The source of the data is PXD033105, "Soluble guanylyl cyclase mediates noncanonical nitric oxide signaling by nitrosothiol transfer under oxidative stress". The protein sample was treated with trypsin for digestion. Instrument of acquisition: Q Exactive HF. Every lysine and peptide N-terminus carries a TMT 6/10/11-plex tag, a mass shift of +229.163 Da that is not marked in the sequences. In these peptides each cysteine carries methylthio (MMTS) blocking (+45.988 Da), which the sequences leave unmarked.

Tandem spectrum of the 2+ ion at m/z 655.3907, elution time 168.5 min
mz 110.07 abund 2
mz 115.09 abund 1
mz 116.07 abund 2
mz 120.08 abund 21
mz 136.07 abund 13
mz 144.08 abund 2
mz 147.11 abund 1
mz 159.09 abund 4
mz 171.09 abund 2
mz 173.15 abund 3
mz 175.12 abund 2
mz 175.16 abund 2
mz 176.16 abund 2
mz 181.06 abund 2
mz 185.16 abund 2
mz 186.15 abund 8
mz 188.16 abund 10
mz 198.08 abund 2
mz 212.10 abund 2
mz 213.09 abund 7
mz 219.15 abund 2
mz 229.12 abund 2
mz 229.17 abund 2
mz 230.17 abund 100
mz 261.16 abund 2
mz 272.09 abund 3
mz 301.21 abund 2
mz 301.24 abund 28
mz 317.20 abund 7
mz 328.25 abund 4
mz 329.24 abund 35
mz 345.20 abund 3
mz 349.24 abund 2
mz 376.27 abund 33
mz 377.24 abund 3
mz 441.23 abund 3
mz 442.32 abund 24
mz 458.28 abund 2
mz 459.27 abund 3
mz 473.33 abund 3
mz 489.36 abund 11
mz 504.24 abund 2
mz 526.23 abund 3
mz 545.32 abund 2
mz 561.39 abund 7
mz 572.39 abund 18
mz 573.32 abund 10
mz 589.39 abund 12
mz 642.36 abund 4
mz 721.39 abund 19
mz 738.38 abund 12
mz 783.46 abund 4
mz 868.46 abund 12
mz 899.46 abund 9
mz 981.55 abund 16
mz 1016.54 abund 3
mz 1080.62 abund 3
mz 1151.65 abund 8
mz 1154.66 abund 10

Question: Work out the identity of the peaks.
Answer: 376.27 y1, 572.39 y3, 721.39 y4, 868.46 y5, 981.55 y6, 329.24 b1, 442.32 b2, 589.39 b3, 738.38 b4, 301.24 a1, 561.39 a3, 261.16 internal LF, 120.08 F immonium, 230.17 whole tag

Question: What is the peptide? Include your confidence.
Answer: VLFCPVK
Match confidence: firm, 98%